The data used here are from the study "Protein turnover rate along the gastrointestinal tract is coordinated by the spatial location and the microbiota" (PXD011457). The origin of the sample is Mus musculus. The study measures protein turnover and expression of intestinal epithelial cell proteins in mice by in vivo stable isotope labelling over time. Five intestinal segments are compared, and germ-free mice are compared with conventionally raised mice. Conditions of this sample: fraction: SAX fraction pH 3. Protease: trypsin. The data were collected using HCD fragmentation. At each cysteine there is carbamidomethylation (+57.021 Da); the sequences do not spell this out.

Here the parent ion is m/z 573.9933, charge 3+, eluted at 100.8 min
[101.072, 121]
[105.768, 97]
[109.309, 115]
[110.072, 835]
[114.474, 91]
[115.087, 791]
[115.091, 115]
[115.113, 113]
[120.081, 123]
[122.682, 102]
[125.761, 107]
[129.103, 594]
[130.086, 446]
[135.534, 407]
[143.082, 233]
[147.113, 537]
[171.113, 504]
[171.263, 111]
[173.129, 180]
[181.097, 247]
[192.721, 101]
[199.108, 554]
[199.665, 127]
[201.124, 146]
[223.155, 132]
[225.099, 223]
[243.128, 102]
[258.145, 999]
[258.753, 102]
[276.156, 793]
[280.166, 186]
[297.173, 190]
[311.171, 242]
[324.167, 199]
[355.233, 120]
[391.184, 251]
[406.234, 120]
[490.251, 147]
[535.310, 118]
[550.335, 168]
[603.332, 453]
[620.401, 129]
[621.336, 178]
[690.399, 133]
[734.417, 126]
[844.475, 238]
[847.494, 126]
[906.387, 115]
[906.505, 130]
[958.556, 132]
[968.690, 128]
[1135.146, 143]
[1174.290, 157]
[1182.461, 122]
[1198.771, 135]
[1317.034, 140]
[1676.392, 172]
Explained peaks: 147.113: y1 +K, 276.156: y2 +E, 391.184: y3 +D, 490.251: y4 +V, 603.332: y5 +L, 844.475: y7 +LQ, 690.399: y12²⁺, 143.082: b2 +AA, 129.103: y1-H2O, 130.086: y1-NH3, 258.145: y2-H2O, 115.087: a2, 171.113: internal PT-CO, 173.129: internal TV-CO, 181.097: internal PT-H2O, 199.108: internal PT, 201.124: internal TV, 225.099: internal SH, 324.167: internal VSH, 355.233: internal LLQ, 621.336: internal PTVVSH, 101.072: immonium Q, 110.072: immonium H
Peptide candidates:
  AAPTVVSHLLQLVDEK	confident
Modified residues: none | Chemical formula: C77H130N20O24 | Error: +0.8 ppm | Explained intensity: 65% | Bond coverage: 8 of 15 | Observed mass: 1718.958 Da